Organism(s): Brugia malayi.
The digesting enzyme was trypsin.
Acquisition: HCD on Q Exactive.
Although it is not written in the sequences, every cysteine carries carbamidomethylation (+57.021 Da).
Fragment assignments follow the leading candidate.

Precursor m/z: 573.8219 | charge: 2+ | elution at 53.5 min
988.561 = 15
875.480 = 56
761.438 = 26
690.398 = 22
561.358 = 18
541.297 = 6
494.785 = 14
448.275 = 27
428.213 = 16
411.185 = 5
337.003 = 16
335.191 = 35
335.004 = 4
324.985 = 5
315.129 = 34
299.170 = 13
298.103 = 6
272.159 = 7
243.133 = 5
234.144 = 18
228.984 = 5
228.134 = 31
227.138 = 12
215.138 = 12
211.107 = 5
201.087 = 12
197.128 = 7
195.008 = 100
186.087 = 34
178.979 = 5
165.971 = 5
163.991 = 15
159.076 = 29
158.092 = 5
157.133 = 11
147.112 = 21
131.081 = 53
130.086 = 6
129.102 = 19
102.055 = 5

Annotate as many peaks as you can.
147.112	y_1 +K
234.144	y_2 +S
335.191	y_3 +T
448.275	y_4 +I
561.358	y_5 +I
690.398	y_6 +E
761.438	y_7 +A
875.480	y_8 +N
988.561	y_9 +I
494.785	y_9^2+
159.076	b_2 +SA
272.159	b_3 +I
129.102	y_1-18
130.086	y_1-17
131.081	a_2
158.092	internal NA-28
186.087	internal NA
197.128	internal IT-18
201.087	internal AE
215.138	internal IT
228.134	internal IN
243.133	internal EI
299.170	internal AIN
315.129	internal NAE
428.213	internal INAE
102.055	immonium E

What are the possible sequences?
1. SAINAEIITSK, very high